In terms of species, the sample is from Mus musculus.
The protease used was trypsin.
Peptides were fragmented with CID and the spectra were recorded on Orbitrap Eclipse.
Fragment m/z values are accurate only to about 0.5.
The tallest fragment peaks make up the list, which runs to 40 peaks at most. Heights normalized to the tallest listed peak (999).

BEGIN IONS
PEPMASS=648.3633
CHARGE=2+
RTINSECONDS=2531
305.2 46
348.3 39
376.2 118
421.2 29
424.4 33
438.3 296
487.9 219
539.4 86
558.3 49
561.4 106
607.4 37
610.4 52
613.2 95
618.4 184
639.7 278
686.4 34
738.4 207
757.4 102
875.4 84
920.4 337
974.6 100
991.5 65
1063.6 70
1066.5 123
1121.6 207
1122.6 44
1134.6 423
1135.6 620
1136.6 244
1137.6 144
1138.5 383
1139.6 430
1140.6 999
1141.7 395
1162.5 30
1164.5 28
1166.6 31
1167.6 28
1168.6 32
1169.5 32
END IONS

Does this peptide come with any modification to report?
Yep: a TMTpro tag on the N-terminus.

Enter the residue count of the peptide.
Peptide length = 8 residues.

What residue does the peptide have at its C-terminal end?
Arginine, R.

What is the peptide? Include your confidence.
(+304.21)-AYAQHVFR [confident, 99%]

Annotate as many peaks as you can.
305.2: y2-17, 348.3: a1, 376.2: b1, 421.2: y3, 438.3: b5^2, 487.9: b6^2, 539.4: b2, 558.3: y4, 561.4: b7^2, 610.4: b3, 639.7: p-18^2, 686.4: y5, 738.4: b4, 757.4: y6, 875.4: b5, 920.4: y7, 974.6: b6, 1121.6: b7, 1122.6: b7 13C

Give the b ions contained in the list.
b1, b2, b3, b4, b5, b6 and b7.

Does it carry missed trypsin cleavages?
None.

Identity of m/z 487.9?
m/z 487.9 is assigned as b6^2, that is, the first 6 residues (AYAQHV), charge 2+.